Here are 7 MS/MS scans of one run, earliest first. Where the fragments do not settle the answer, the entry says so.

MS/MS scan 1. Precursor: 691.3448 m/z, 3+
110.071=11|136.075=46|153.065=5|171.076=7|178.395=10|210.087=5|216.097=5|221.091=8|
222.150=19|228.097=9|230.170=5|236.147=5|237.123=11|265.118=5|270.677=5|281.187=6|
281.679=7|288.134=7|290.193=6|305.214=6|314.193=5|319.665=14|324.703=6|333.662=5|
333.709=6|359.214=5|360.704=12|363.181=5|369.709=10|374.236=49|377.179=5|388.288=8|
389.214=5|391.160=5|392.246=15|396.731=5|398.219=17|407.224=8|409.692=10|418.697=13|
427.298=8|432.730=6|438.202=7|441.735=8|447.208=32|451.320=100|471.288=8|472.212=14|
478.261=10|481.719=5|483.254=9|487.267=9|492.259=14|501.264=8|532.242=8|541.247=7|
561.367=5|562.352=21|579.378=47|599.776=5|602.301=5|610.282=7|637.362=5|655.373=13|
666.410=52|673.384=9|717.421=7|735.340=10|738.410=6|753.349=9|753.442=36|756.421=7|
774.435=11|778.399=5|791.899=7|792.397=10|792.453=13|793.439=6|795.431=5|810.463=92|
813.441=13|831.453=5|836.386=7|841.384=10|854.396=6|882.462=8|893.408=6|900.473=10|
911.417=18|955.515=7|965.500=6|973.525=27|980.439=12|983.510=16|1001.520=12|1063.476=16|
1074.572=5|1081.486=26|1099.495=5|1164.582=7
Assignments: 136.075 (imm. Y), 216.097 (int(SQ)), 221.091 (int(YG)), 237.123 (int(TY-CO)), 265.118 (int(TY)), 281.679 (y2-NH3++), 290.193 (y2++), 305.214 (cleaved tag), 324.703 (y3-H2O++), 333.709 (y3++), 396.731 (y5-H2O++), 451.320 (y1), 471.288 (b2-H3PO4), 472.212 (b1), 478.261 (y6-H2O++), 487.267 (y6++), 561.367 (y2-H2O), 562.352 (y2-NH3), 579.378 (y2), 655.373 (b4-H3PO4), 666.410 (y3), 735.340 (b4-H2O), 753.349 (b4), 753.442 (y4), 756.421 (b5-H3PO4), 791.899 (y13-H2O++), 792.397 (y13-NH3++), 792.453 (y5-H2O), 793.439 (y5-NH3), 810.463 (y5), 813.441 (b6-H3PO4), 836.386 (b5-H2O), 854.396 (b5), 893.408 (b6-H2O), 900.473 (b7-H3PO4), 911.417 (b6), 955.515 (y6-H2O), 973.525 (y6), 980.439 (b7-H2O), 1001.520 (b8-H3PO4), 1074.572 (y7), 1081.486 (b8-H2O), 1099.495 (b8), 1164.582 (b9-H3PO4)
Possible identities: {"[TMTpro]-S[Phospho]PPSTGSTYGSSQK[TMTpro]": "99%"}

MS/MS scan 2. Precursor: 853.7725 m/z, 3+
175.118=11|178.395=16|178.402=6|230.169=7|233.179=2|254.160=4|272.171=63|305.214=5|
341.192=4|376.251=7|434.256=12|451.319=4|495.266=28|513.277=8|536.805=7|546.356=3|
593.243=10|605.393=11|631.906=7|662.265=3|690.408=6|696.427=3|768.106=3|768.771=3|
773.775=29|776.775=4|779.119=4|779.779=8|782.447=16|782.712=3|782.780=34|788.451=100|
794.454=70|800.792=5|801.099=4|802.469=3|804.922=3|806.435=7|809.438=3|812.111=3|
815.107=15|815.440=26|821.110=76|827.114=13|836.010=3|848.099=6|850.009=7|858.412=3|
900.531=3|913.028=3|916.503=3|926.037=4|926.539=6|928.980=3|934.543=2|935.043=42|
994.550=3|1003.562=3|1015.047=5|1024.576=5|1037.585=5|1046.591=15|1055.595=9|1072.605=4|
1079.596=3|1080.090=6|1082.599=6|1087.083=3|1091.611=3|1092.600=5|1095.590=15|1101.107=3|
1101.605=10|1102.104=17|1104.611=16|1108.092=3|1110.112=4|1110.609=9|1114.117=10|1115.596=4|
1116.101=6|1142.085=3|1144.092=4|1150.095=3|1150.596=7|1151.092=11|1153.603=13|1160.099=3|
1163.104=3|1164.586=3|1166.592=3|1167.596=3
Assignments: 175.118 (y1), 254.160 (y2-H2O), 272.171 (y2), 305.214 (cleaved tag), 341.192 (y3-H3PO4), 376.251 (b1), 495.266 (y5-H3PO4), 536.805 (b8++), 546.356 (b3), 593.243 (y5), 662.265 (y6-H3PO4), 690.408 (b5), 821.110 (precursor-H3PO4+++), 848.099 (precursor-NH3+++), 850.009 (b11++), 900.531 (b12++), 916.503 (b7), 935.043 (b13-H3PO4++), 1072.605 (b8)
Possible identities: {"[TMTpro]-AGLGSPERPPK[TMTpro]TS[Phospho]PGS[Phospho]PR": "99%"}

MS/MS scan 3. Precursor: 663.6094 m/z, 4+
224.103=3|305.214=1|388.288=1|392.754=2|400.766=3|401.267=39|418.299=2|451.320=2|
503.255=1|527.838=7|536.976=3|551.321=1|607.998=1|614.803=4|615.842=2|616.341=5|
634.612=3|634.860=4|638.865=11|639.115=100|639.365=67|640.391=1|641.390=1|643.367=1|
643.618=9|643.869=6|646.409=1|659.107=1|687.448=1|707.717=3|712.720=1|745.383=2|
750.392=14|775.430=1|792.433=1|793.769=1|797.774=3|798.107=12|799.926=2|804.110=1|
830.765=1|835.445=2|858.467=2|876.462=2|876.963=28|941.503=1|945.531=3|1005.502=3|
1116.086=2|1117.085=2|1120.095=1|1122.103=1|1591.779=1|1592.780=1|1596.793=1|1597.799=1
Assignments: 305.214 (cleaved tag), 392.754 (y4-NH3++), 401.267 (y4++), 418.299 (b1), 451.320 (y1), 527.838 (y7-H3PO4++), 551.321 (b7++), 615.842 (b8++), 639.115 (precursor-H3PO4++++), 639.365 (precursor-H3PO4++++ iso1), 659.107 (precursor-H2O++++), 687.448 (y3-NH3), 745.383 (y17+++), 750.392 (b11++), 799.926 (b12++), 835.445 (b13++), 876.963 (b14-H3PO4++), 945.531 (b6)
Possible identities: {"[TMTpro]-IGQQVDREPGDVAT[Phospho]PPRK[TMTpro]": "99%"}

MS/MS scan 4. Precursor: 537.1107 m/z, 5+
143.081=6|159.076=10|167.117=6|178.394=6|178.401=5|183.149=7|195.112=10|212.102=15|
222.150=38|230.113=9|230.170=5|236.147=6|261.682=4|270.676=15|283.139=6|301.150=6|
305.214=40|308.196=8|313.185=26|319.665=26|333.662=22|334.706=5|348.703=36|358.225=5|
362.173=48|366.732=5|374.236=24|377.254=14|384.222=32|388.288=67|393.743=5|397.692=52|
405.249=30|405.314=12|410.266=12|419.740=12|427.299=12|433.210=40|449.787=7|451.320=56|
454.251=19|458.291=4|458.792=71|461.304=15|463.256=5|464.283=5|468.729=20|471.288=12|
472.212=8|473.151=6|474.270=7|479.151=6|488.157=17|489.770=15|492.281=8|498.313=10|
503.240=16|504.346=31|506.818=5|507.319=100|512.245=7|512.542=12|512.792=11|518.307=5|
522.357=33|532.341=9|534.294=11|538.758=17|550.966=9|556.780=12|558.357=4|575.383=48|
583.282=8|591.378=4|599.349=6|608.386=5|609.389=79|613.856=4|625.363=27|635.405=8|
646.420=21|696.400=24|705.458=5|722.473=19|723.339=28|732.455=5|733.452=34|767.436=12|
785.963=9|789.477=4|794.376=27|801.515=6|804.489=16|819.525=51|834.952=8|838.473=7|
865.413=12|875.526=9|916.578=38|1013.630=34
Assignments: 212.102 (int(AAS-H2O)), 230.113 (int(AAS)), 261.682 (y2++), 301.150 (int(AAAS)), 305.214 (cleaved tag), 308.196 (int(PPL)), 405.249 (int(PPPL)), 410.266 (y5++), 449.787 (y6-H2O++), 451.320 (y1), 458.792 (y6++), 471.288 (b2-H3PO4), 472.212 (b1), 492.281 (int(PPPLS)), 498.313 (y7-H2O++), 504.346 (y2-H2O), 507.319 (y7++), 522.357 (y2), 575.383 (int(AAK[TMTpro])), 591.378 (y3-H2O), 609.389 (y3), 625.363 (b4-H3PO4), 646.420 (int(AAAK[TMTpro])), 696.400 (b5-H3PO4), 722.473 (y4), 723.339 (b4), 767.436 (b6-H3PO4), 785.963 (b12-H3PO4++), 794.376 (b5), 801.515 (y5-H2O), 819.525 (y5), 834.952 (b12++), 838.473 (b7-H3PO4), 865.413 (b6), 916.578 (y6), 1013.630 (y7)
Possible identities: {"[TMTpro]-S[Phospho]PPGAAASAAAK[TMTpro]PPPLSAK[TMTpro]": "99%"}

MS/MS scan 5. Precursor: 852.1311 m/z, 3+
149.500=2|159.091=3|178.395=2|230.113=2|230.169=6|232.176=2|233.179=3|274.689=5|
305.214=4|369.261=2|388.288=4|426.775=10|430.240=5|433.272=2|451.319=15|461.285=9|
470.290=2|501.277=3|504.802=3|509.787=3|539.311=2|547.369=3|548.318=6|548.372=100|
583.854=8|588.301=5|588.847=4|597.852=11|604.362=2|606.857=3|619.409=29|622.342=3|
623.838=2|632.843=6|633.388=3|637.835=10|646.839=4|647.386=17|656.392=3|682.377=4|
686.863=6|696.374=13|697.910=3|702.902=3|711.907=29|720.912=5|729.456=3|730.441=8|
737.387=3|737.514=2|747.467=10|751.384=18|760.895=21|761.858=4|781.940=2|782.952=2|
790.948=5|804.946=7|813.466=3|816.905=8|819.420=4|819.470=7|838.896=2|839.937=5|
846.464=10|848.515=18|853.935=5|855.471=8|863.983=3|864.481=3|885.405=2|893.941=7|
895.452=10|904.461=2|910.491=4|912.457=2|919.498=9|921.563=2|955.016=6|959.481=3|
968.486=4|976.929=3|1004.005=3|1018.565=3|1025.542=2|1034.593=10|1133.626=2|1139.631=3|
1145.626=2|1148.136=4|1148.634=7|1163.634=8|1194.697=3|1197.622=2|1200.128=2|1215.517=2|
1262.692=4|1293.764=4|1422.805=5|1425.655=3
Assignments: 159.091 (imm. W), 230.113 (int(TQ)), 274.689 (y2++), 305.214 (cleaved tag), 369.261 (b1++), 426.775 (b2++), 451.319 (y1), 461.285 (b3-H3PO4++), 504.802 (b4-H3PO4++), 548.318 (b5-H3PO4++), 548.372 (y2), 588.301 (b5-H2O++), 597.852 (b6-H3PO4++), 619.409 (y3), 637.835 (b6-H2O++), 646.839 (b6++), 647.386 (b7-H3PO4++), 696.374 (b7++), 711.907 (b8-H3PO4++), 729.456 (y4-H2O), 730.441 (y4-NH3), 737.514 (b1), 747.467 (y4), 760.895 (b8++), 804.946 (b9-H3PO4++), 819.470 (precursor-H3PO4+++), 848.515 (y5), 853.935 (b9++), 855.471 (b10-H3PO4++), 895.452 (b10-H2O++), 904.461 (b10++), 919.498 (b11-H3PO4++), 921.563 (b3-H3PO4), 955.016 (b12-H3PO4++), 959.481 (b11-H2O++), 968.486 (b11++), 1004.005 (b12++), 1034.593 (y6), 1145.626 (y7-H2O), 1163.634 (y7), 1194.697 (b6-H3PO4), 1293.764 (b7-H3PO4), 1422.805 (b8-H3PO4)
Possible identities: {"[TMTpro]-K[TMTpro]DS[Phospho]SSVVEWTQAPK[TMTpro]": "75%", "[TMTpro]-K[TMTpro]DSS[Phospho]SVVEWTQAPK[TMTpro]": "20%"}
The doubt is over which residue is modified.

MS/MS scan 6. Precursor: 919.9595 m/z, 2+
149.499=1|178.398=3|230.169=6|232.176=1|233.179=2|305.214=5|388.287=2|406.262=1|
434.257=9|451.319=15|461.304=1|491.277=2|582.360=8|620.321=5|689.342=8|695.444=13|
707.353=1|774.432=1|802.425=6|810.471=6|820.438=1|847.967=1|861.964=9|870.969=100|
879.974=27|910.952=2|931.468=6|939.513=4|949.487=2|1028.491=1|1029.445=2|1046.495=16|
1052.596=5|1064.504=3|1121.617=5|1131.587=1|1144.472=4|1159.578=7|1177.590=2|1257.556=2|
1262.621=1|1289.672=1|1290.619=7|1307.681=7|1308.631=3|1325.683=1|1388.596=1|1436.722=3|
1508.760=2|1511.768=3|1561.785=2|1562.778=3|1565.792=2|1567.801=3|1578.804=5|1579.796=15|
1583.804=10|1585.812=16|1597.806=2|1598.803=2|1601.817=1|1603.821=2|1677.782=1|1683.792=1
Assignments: 305.214 (cleaved tag), 406.262 (a1), 434.257 (b1), 451.319 (y1), 491.277 (b2), 582.360 (y2), 620.321 (b3), 689.342 (b4-H3PO4), 695.444 (y3), 802.425 (b5-H3PO4), 810.471 (y4), 870.969 (precursor-H3PO4++), 910.952 (precursor-H2O++), 931.468 (b6-H3PO4), 939.513 (y5), 1029.445 (b6), 1046.495 (b7-H3PO4), 1052.596 (y6), 1121.617 (y7-H3PO4), 1144.472 (b7), 1159.578 (b8-H3PO4), 1257.556 (b8), 1290.619 (b9-H3PO4), 1307.681 (y9-H3PO4), 1388.596 (b9)
Possible identities: {"[TMTpro]-EGES[Phospho]LEDLMK[TMTpro]": "99%"}

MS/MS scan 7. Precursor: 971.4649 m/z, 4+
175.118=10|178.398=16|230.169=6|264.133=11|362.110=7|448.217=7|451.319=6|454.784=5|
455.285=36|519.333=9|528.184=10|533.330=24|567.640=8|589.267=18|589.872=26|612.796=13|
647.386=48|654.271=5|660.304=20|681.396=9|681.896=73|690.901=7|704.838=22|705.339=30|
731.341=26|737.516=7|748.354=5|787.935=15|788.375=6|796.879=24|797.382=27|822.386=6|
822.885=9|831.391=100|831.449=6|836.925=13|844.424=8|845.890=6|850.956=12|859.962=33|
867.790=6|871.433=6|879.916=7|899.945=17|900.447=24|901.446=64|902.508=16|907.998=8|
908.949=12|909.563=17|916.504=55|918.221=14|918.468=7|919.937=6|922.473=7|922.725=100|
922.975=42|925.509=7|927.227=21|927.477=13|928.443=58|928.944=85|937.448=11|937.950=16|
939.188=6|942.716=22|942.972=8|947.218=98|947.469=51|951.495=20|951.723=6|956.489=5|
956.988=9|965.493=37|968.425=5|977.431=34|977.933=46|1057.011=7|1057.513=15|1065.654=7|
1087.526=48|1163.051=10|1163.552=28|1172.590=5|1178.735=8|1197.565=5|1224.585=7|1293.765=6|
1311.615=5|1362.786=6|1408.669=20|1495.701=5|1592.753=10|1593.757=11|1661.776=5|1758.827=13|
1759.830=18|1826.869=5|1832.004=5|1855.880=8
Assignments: 175.118 (y1), 362.110 (int(PPS[Phospho])), 455.285 (b3++), 533.330 (b5++), 589.267 (y7), 589.872 (b6++), 612.796 (y13++), 647.386 (b7++), 660.304 (y8), 681.896 (b8-H3PO4++), 704.838 (y15++), 705.339 (y15++ iso1), 731.341 (y9), 737.516 (b1), 748.354 (y16++), 787.935 (b10-H3PO4++), 796.879 (y17++), 797.382 (y17++ iso1), 831.391 (y18-H3PO4++), 831.449 (b11-H3PO4++), 836.925 (b10++), 844.424 (y10), 859.962 (b12-H3PO4++), 871.433 (b11-H2O++), 879.916 (y19-H3PO4++), 899.945 (b12-H2O++), 900.447 (b12-H2O++ iso1), 901.446 (y11), 908.949 (b12++), 909.563 (b3), 916.504 (b13-H3PO4++), 928.443 (y20-H3PO4++), 928.944 (y20-H3PO4++ iso1), 956.489 (b13-H2O++), 956.988 (b13-NH3++), 965.493 (b13++), 968.425 (y20-H2O++), 977.431 (y20++), 977.933 (y20++ iso1), 1057.011 (y23-H3PO4++), 1057.513 (y23-H3PO4++ iso1), 1065.654 (b5), 1087.526 (y12), 1163.051 (y25-H3PO4++), 1178.735 (b6), 1224.585 (y13), 1293.765 (b7), 1311.615 (y14), 1362.786 (b8-H3PO4), 1408.669 (y15), 1495.701 (y16), 1592.753 (y17), 1593.757 (y17 iso1), 1661.776 (y18-H3PO4), 1758.827 (y19-H3PO4), 1759.830 (y19-H3PO4 iso1), 1832.004 (b13-H3PO4), 1855.880 (y20-H3PO4)
Possible identities: {"[TMTpro]-K[TMTpro]GDGVLDS[Phospho]PDSGLPPS[Phospho]PSPSHWGLAAGGGGGER": "99%"}

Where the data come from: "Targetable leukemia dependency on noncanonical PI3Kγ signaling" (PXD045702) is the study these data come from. Species sampled: Homo sapiens. Conditions of this sample: extract: phosphopeptide enrichment (Fe-NTA). Proteins were subjected to digestion with trypsin. These are HCD spectra acquired on Orbitrap Fusion Lumos.